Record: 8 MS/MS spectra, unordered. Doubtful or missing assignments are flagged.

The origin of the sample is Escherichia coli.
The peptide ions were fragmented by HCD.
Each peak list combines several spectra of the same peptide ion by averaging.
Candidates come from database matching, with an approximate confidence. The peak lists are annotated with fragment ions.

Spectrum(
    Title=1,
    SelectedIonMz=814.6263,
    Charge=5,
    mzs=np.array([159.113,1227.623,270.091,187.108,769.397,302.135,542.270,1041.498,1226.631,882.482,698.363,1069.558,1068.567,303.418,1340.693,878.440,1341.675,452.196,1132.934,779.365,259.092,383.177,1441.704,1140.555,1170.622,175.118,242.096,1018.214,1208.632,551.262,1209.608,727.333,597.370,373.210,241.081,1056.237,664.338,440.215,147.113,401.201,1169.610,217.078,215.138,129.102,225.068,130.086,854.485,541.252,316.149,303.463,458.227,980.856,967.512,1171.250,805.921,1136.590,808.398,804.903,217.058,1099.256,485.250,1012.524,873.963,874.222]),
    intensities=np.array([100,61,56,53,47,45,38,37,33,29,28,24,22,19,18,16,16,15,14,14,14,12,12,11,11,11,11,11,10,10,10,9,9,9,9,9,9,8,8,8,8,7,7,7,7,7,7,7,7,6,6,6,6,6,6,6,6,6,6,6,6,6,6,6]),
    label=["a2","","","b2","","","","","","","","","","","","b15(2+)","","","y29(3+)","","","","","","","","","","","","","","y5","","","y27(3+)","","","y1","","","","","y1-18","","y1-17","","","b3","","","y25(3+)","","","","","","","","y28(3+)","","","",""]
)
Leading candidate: SVEELN(deam)TELLN(deam)LLREQFNLRM(ox)QAASGQLQQSHLLK
Assignment confidence: 45%
Runners-up: SVEELN(deam)TELLNLLREQFN(deam)LRM(ox)QAASGQLQQSHLLK - 25%; SVEELNTELLN(deam)LLREQFN(deam)LRM(ox)QAASGQLQQSHLLK - 15%; none of these - 15%
The site of the modification is ambiguous.

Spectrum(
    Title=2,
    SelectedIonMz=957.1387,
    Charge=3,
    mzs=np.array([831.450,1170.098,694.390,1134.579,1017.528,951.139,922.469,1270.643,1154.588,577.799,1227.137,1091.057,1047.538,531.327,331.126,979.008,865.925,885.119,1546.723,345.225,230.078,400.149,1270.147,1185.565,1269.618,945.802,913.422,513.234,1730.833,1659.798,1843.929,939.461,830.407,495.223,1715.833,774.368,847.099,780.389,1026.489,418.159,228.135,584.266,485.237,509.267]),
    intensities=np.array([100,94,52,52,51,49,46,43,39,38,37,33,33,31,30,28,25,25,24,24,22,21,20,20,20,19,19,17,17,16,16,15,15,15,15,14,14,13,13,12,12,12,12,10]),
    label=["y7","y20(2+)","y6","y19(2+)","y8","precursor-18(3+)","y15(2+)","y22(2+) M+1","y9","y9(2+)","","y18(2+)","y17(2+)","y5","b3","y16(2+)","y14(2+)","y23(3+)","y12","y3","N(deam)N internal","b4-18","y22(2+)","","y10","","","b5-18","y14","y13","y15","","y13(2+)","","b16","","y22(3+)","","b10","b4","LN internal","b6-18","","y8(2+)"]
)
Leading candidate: TN(deam)NSIASSHILALNYDHWHYSVVAR
Assignment confidence: 60%
Runners-up: TNN(deam)SIASSHILALNYDHWHYSVVAR - 40%
The site of the modification is ambiguous.

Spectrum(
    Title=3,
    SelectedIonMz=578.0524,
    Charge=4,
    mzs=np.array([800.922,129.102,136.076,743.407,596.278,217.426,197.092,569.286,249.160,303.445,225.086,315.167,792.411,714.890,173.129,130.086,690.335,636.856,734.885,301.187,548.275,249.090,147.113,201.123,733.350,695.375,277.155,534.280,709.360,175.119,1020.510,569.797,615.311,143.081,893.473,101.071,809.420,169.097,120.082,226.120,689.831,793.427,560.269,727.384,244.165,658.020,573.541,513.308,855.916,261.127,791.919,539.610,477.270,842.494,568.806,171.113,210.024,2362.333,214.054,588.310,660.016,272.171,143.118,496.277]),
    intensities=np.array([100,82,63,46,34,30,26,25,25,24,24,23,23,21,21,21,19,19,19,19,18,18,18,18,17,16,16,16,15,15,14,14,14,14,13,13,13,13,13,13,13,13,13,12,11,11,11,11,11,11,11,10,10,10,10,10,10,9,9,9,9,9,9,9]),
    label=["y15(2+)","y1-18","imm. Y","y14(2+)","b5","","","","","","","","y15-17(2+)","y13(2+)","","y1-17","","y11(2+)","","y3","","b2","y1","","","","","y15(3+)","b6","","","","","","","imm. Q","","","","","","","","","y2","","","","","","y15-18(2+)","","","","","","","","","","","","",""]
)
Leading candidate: TM(ox)LYAIN(deam)GGVDEKLKMQVGPK
Assignment confidence: 90%
Runners-up: -

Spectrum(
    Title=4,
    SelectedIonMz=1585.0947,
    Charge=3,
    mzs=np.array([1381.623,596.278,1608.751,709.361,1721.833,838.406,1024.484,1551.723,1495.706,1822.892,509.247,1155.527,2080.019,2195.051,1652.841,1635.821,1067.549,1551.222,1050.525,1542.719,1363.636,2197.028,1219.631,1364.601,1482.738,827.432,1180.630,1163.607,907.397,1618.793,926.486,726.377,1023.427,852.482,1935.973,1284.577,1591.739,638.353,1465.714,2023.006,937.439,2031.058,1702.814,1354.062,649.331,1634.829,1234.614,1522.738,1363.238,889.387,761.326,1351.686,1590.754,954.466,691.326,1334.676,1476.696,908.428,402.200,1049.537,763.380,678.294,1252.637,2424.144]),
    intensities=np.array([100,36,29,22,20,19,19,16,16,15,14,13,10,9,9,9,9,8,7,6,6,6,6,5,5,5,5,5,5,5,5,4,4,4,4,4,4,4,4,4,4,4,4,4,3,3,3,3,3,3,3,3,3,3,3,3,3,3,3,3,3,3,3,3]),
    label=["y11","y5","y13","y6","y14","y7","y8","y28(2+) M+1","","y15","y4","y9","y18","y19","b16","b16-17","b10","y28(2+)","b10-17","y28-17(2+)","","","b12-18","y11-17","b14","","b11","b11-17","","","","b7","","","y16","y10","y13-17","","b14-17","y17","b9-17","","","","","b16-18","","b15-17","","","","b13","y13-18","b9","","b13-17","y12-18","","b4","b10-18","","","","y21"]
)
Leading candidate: SSINPNLNNILGNMGLPYGTMGATQN(deam)GSLTLNLPEMWEISGYNR
Assignment confidence: 99%
Runners-up: -

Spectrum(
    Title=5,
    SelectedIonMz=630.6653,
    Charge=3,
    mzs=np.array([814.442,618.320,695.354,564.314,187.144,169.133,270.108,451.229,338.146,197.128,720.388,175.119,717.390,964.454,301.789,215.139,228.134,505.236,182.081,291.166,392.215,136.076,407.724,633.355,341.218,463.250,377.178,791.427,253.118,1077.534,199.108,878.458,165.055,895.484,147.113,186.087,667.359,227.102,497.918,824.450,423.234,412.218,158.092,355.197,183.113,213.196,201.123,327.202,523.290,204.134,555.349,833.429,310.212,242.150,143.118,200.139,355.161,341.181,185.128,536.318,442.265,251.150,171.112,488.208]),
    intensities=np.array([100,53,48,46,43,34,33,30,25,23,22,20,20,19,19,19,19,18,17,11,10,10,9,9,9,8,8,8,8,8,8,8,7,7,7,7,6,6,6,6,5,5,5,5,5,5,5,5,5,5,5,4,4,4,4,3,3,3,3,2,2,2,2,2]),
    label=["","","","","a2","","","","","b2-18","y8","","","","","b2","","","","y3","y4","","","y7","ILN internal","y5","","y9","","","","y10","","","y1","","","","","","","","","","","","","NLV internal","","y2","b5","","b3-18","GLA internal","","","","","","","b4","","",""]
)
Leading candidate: TILNLVN(deam)AGN(deam)SASGLATSGK
Assignment confidence: 95%
Runners-up: -

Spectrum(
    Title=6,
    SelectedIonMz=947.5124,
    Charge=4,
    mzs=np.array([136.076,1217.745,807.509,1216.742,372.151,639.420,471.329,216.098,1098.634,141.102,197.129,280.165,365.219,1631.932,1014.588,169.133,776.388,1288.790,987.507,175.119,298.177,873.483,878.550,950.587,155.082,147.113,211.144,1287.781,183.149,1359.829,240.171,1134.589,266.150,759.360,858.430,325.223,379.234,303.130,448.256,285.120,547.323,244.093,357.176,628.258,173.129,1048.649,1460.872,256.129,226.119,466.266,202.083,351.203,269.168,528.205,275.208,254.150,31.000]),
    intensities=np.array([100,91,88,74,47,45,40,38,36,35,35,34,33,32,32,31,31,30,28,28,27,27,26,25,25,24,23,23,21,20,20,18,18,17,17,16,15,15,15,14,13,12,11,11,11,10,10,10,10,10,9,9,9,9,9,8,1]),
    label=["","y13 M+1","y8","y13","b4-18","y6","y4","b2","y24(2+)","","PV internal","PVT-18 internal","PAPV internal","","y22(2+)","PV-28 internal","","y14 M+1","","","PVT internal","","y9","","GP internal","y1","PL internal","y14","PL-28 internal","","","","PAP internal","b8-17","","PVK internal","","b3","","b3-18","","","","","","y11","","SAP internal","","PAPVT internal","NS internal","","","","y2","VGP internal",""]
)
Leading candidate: TNSSSSVLVGPLFGSSAPAPVTVGN(deam)TAAPAVAAPAPAPVKK
Assignment confidence: 90%
Runners-up: -

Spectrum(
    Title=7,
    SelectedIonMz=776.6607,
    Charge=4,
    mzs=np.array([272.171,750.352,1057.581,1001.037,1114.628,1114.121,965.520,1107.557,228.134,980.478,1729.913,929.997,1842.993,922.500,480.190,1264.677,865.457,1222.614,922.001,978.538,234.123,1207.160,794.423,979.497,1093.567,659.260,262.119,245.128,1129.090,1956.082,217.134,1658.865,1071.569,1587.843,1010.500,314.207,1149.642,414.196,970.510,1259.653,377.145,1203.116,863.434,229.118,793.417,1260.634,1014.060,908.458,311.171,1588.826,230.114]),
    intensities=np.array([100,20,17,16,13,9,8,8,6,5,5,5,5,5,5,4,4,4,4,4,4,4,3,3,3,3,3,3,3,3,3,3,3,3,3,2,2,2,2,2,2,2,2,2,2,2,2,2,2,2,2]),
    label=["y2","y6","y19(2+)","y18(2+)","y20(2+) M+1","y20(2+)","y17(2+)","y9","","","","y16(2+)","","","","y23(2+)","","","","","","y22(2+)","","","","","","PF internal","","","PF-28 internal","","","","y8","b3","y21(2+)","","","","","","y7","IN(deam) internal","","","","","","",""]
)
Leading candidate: TVIN(deam)FDN(deam)AIIAAGSRPIQLPFIPHEDPR
Assignment confidence: 99%
Runners-up: -

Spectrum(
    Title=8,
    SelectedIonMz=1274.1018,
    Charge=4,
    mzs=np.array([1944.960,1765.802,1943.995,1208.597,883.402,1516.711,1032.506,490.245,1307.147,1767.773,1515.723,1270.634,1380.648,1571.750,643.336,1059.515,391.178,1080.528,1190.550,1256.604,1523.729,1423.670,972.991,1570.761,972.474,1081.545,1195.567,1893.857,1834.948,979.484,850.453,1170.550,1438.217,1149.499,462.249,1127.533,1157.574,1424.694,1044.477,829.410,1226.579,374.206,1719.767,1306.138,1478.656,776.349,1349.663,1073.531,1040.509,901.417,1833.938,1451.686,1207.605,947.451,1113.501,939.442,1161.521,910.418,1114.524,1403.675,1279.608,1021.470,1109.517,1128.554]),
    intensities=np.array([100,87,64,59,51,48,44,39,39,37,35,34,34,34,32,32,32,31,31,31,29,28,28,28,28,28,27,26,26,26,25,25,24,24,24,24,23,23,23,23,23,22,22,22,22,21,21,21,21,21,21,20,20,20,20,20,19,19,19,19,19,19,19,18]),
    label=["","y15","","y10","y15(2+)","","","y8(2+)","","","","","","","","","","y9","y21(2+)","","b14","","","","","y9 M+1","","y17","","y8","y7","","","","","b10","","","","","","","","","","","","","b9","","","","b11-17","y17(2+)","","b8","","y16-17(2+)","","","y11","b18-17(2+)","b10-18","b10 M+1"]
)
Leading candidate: TTHQETLQTSPDAILN(deam)C(cam)M(ox)TTIIINPELFGAPDC(cam)NAQTEAFAEWVK
Assignment confidence: 50%
Runners-up: TTHQETLQTSPDAILNC(cam)M(ox)TTIIIN(deam)PELFGAPDC(cam)NAQTEAFAEWVK - 40%
The site of the modification is ambiguous.